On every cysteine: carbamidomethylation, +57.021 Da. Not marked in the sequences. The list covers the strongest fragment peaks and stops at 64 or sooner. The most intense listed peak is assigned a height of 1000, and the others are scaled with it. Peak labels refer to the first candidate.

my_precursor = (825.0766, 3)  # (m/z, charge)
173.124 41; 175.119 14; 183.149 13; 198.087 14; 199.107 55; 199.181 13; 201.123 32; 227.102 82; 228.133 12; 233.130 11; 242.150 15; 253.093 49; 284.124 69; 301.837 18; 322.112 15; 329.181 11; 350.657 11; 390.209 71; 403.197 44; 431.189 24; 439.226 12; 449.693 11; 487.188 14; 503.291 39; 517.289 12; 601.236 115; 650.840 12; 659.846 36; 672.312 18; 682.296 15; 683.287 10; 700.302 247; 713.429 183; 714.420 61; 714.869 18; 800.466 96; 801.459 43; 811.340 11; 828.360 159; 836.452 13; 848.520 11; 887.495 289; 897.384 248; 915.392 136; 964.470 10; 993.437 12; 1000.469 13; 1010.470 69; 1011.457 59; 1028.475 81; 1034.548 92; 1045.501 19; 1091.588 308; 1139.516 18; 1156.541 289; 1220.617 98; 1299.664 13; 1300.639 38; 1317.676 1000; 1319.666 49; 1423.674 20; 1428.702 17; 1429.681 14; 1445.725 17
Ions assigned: y1 at 175.12; int(PE-CO) at 199.11; int(SL) at 201.12; int(PE) at 227.10; int(VQ) at 228.13; int(LQ) at 242.15; b2 at 253.09; int(PEG) at 284.12; b3-H2O at 322.11; int(QSL) at 329.18; b6(2+) at 350.66; y4 at 390.21; int(PEGF) at 431.19; b8-NH3(2+) at 449.69; b4 at 487.19; y5 at 503.29; b5 at 601.24; a6 at 672.31; b6-H2O at 682.30; b6-NH3 at 683.29; b6 at 700.30; y7 at 713.43; y14-NH3(2+) at 714.87; y8 at 800.47; b7-NH3 at 811.34; b7 at 828.36; y9 at 887.50; b8-H2O at 897.38; b8 at 915.39; b9-H2O at 1010.47; b9-NH3 at 1011.46; b9 at 1028.48; y10 at 1034.55; y11 at 1091.59; b10-NH3 at 1139.52; b10 at 1156.54; y12 at 1220.62; y13-H2O at 1299.66; y13-NH3 at 1300.64; y13 at 1317.68; y14-NH3 at 1428.70; y14 at 1445.73
Rank 1: DHSFNVQSLQPEGFSSPLLGASR
Estimated confidence: almost certain
Formula: C108H165N31O36 | Intensity explained: 89% | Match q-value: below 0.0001 | Protein's organism: Sordaria macrospora | Stretches of unproven order: D1-H2, S3-F4, P17-L18, G20-S22

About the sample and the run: Species sampled: Sordaria macrospora. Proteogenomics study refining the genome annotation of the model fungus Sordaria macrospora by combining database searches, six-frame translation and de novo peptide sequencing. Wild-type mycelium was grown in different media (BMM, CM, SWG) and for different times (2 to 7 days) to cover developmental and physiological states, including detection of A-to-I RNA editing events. Conditions of this sample: strain: R19027 (wild type); genotype: wild type; genome: PRJNA391581; material: mycelium; time: 7 days; medium: BMM liquid medium; method: trypsin digestion, pH 8. Protein cleavage by trypsin.